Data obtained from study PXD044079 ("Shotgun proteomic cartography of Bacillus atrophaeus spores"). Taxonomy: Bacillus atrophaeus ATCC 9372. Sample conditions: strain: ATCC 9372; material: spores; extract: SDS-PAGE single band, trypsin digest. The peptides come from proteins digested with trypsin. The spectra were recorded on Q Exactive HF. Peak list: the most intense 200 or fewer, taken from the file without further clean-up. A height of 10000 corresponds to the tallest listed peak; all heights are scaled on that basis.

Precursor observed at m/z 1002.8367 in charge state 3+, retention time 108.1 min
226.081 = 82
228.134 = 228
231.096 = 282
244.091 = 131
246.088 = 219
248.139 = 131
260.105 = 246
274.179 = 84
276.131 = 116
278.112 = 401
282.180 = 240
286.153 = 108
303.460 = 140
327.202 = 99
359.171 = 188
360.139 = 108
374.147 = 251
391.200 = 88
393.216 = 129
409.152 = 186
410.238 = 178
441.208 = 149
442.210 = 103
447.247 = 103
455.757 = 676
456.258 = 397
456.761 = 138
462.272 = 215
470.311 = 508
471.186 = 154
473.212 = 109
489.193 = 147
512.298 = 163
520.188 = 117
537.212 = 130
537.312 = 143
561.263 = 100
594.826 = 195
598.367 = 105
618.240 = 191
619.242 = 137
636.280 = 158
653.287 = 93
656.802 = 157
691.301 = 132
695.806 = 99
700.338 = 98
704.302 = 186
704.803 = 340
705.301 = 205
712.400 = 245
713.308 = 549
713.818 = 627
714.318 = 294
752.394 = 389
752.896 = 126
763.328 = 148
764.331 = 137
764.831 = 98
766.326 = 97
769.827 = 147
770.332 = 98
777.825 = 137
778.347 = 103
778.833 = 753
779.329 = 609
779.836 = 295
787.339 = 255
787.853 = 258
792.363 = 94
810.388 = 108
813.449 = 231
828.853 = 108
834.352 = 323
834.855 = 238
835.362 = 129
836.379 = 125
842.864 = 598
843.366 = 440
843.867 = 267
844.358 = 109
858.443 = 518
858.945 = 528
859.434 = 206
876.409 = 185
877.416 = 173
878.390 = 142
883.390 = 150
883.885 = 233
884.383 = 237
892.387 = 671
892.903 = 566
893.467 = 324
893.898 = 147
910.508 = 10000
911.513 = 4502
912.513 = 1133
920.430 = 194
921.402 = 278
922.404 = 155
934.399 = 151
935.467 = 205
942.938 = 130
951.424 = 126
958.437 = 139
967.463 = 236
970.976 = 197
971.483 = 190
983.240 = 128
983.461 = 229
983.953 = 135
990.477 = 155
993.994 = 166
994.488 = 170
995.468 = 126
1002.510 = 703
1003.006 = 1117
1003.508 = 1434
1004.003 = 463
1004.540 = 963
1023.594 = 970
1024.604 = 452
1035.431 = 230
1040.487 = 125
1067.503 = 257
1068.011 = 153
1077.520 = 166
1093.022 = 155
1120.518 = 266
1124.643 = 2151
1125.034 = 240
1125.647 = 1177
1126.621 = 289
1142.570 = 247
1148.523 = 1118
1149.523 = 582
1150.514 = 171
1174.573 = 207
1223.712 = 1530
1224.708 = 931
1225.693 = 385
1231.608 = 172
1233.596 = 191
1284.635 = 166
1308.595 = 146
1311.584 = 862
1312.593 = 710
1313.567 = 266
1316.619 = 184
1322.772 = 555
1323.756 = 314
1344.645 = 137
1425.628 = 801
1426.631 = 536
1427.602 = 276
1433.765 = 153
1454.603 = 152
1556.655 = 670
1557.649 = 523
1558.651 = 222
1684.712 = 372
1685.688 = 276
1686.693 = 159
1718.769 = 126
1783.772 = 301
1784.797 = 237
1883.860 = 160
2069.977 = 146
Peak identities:
470.311	y4+
598.367	y5+
712.400	y6+
813.449	y7+
910.508	y8+
455.757	y8++
1023.594	y9+
512.298	y9++
1124.643	y10+
1223.712	y11+
1322.772	y12+
231.096	b2+
360.139	b3+
921.402	b7+
1035.431	b8+
1148.523	b9+
1311.584	b10+
1425.628	b11+
713.308	b11++
1556.655	b12+
778.833	b12++
1684.712	b13+
842.864	b13++
1783.772	b14+
892.387	b14++
893.467	y8-NH3+
447.247	y8-NH3++
704.302	b11-H2O++
704.803	b11-NH3++
769.827	b12-H2O++
834.352	b13-NH3++
883.390	b14-H2O++
883.885	b14-NH3++
983.461	b16-H2O++
1040.487	b17-NH3++
1308.595	b22-H2O++
1120.518	a9+
228.134	internal NI
246.088	internal NM
260.105	internal MQ
278.112	internal YN
327.202	internal QVV
359.171	internal MQV
374.147	internal NMQ
409.152	internal YNM
441.208	internal PTNQ
473.212	internal NMQV
537.212	internal YNMQ
456.258	y8++ iso1
456.761	y8++ iso2
705.301	b11-NH3++ iso1
770.332	b12-H2O++ iso1
779.329	b12++ iso1
779.836	b12++ iso2
834.855	b13-NH3++ iso1
835.362	b13-NH3++ iso2
843.366	b13++ iso1
843.867	b13++ iso2
884.383	b14-NH3++ iso1
911.513	y8+ iso1
912.513	y8+ iso2
922.404	b7+ iso1
1024.604	y9+ iso1
1125.647	y10+ iso1
1149.523	b9+ iso1
1224.708	y11+ iso1
1312.593	b10+ iso1
1426.631	b11+ iso1
1557.649	b12+ iso1
1558.651	b12+ iso2
Assignment: TEEEEFRNIYNMQVVTIPTNQPVVR - 99%
Formula: C131H208N36O43S; Theoretical neutral mass: 3005.4917 Da; Precursor mass error: -1.1 ppm; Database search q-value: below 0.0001; Protein match: Protein translocase subunit SecA (secA, A0ABM5M1H7); Protein's organism: Bacillus atrophaeus